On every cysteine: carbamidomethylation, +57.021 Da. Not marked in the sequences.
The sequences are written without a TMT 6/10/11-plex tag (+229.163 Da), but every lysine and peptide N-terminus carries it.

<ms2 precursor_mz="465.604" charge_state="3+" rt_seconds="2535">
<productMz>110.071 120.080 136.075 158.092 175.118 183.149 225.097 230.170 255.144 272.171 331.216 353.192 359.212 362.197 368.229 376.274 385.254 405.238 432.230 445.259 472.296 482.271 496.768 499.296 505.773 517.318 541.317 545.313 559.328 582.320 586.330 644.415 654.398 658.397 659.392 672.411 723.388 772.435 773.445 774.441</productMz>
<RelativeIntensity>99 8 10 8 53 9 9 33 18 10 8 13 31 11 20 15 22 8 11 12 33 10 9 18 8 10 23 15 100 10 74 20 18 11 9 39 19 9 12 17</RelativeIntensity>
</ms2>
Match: EISIHSNPLR, probability 0.75; alternatively EISIHSNPIR, probability 0.20
Precursor neutral mass: 1393.790 Da
Fragment ions, assuming the first: immonium H 110.071, y1-NH3 158.092, y1 175.118, int. HS 225.097, cleaved tag 230.170, a1 331.216, y6-H2O++ 353.192, b1 359.212, y6++ 362.197, y3-NH3 368.229, y3 385.254, b5++ 405.238, b2 472.296, y4-NH3 482.271, b7-H2O++ 496.768, y4 499.296, b7++ 505.773, b3-H2O 541.317, b3 559.328, y5 586.330, a4 644.415, b4-H2O 654.398, b4 672.411, y6 723.388

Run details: The study's record names Homo sapiens and Mus musculus. The sample: method: TMT isobaric labelling, high pH reversed-phase fractionation, nanoLC-MS/MS DDA; fraction: fraction 10. Proteins were cut into peptides with trypsin. Ion dissociation was performed by HCD.